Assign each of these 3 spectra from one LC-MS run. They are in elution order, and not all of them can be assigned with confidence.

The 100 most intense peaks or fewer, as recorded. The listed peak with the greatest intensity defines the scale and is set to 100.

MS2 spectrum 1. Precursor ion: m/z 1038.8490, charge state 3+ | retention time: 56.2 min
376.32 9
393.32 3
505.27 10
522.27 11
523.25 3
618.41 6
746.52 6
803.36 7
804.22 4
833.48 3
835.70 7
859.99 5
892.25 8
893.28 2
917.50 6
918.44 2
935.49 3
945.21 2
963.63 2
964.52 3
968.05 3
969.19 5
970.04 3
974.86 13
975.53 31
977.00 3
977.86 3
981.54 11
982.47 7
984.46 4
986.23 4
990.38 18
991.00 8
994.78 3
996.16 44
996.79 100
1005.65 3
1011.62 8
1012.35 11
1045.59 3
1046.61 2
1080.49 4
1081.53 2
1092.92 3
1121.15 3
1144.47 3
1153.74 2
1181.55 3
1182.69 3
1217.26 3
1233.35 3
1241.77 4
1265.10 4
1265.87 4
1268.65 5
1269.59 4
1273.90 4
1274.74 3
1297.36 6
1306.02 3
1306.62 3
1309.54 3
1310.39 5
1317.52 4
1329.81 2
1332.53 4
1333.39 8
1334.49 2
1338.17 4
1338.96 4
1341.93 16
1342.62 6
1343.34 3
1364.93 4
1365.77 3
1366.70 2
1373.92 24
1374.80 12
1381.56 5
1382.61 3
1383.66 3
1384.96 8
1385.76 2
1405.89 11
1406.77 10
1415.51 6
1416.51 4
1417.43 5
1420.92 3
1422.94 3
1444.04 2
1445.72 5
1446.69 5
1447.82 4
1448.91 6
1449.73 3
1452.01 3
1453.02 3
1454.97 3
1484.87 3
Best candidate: (itraq8)-AEIQSM(ox)K(itraq8)QELSTVNM(diox)MDEFAR - 0.25 or (itraq8)-AEIQSM(ox)K(itraq8)QELSTVNMM(diox)DEFAR - 0.10 or anything else - 0.65
Neutral mass: 3113.525 Da
Marked peaks under the best match:
m/z 522.27: y4
m/z 505.27: b2
m/z 376.32: b1
m/z 1384.96: a7
m/z 618.41: b3
m/z 746.52: b4
m/z 1446.69: y12 isotope
m/z 1445.72: y12
m/z 1332.53: y11
m/z 1144.47: y9
m/z 833.48: b5
m/z 393.32: y3

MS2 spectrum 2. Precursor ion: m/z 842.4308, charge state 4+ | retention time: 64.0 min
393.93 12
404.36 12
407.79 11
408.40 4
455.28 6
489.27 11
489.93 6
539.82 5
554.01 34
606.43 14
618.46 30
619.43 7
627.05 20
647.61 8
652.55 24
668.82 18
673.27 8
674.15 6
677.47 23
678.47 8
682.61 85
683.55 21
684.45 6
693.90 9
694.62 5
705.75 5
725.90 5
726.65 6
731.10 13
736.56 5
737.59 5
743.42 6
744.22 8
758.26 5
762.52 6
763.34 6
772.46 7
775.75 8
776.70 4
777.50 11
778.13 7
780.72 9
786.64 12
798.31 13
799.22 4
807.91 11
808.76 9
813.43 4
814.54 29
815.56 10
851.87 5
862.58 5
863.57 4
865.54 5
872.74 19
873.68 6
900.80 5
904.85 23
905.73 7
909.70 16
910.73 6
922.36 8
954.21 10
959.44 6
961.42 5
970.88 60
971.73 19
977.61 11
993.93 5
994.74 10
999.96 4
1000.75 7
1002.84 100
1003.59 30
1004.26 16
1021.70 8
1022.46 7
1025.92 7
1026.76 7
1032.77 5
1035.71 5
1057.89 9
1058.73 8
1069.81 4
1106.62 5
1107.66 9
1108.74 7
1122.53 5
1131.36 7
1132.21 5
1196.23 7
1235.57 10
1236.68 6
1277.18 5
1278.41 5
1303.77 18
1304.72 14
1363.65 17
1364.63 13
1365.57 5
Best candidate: (itraq8)-VW(ox)AHYEEQPVEEVM(ox)PVLEEK(itraq8)ER - 0.90
Modified residues: an iTRAQ 8-plex tag on the N-terminus, oxidation on W2, oxidation on M14 and an iTRAQ 8-plex tag on K20
Theoretical neutral mass: 3365.7063 Da
Mass error: -3.6 ppm
Bond coverage: 16 of 21
Neutral mass: 3365.694 Da
Marked peaks:
m/z 1002.84: y14^2
m/z 682.61: b8^2
m/z 554.01: b6^2
m/z 618.46: b7^2
m/z 814.54: b4
m/z 652.55: y8^2
m/z 677.47: b3
m/z 904.85: y12^2
m/z 1303.77: y8
m/z 668.82: y14^3
m/z 1363.65: b8
m/z 909.70: b12^2
m/z 1304.72: y8 isotope
m/z 606.43: b2
m/z 1364.63: b8 isotope
m/z 731.10: b9^2
m/z 404.36: b1
m/z 407.79: b4^2
m/z 977.61: b5
m/z 954.21: y13^2
m/z 994.74: y5
m/z 815.56: b4 isotope
m/z 1235.57: b7
m/z 1107.66: y6
m/z 780.72: b10^2
m/z 678.47: b3 isotope
m/z 1108.74: y6 isotope
m/z 1236.68: b7 isotope
m/z 865.54: y4
m/z 736.56: y3
m/z 1106.62: b6
m/z 1277.18: y18^2

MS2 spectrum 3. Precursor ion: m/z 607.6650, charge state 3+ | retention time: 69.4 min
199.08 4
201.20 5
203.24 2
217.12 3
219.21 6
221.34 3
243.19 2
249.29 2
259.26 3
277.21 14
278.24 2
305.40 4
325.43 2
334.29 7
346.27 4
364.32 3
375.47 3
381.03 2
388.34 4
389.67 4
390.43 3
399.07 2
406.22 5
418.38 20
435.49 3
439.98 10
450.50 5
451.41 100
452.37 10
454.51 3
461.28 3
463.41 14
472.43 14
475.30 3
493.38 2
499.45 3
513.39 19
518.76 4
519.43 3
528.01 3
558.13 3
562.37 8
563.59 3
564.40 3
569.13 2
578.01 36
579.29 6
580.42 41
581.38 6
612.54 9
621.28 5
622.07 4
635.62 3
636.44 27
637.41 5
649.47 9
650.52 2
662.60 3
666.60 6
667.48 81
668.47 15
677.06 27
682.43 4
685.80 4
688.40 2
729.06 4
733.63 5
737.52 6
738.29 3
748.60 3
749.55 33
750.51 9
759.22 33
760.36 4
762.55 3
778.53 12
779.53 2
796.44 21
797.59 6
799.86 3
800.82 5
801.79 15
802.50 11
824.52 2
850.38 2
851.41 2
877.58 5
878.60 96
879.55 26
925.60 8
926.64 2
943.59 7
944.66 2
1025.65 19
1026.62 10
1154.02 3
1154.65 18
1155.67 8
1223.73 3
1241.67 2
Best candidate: (itraq8)-LW(diox)IEFESEK(itraq8) - 0.90
Modified residues: an iTRAQ 8-plex tag on the N-terminus, dioxidation on W2 and an iTRAQ 8-plex tag on K9
Theoretical neutral mass: 1819.9817 Da
Mass error: -4.7 ppm
Bond coverage: 8 of 8
Neutral mass: 1819.973 Da
Marked peaks:
m/z 451.41: y1
m/z 878.60: b4
m/z 667.48: y3
m/z 580.42: y2
m/z 578.01: b6^2
m/z 749.55: b3
m/z 677.06: b8-H2O^2
m/z 636.44: b2
m/z 879.55: b4 isotope
m/z 796.44: y4
m/z 418.38: b1
m/z 513.39: b5^2
m/z 1025.65: b5
m/z 1154.65: b6
m/z 668.47: y3 isotope
m/z 472.43: y5^2
m/z 463.41: y5-H2O^2
m/z 778.53: y4-H2O
m/z 1026.62: b5 isotope
m/z 452.37: y1 isotope
m/z 439.98: b4^2
m/z 750.51: b3 isotope
m/z 612.54: b7-H2O^2
m/z 649.47: y3-H2O
m/z 562.37: y2-H2O
m/z 1155.67: b6 isotope
m/z 943.59: y5
m/z 581.38: y2 isotope
m/z 797.59: y4 isotope
m/z 637.41: b2 isotope
m/z 1223.73: b7-H2O
m/z 1241.67: b7
m/z 944.66: y5 isotope

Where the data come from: The sample derives from Rattus rattus. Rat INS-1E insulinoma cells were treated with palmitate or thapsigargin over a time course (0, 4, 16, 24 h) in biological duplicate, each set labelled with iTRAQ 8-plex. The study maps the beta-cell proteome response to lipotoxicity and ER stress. Experimental condition: material: INS-1E insulinoma cells; strain: INS-1E. The proteins were cleaved with trypsin. These are CID spectra acquired on LTQ Orbitrap Velos. Fragment m/z values are accurate only to about 0.5.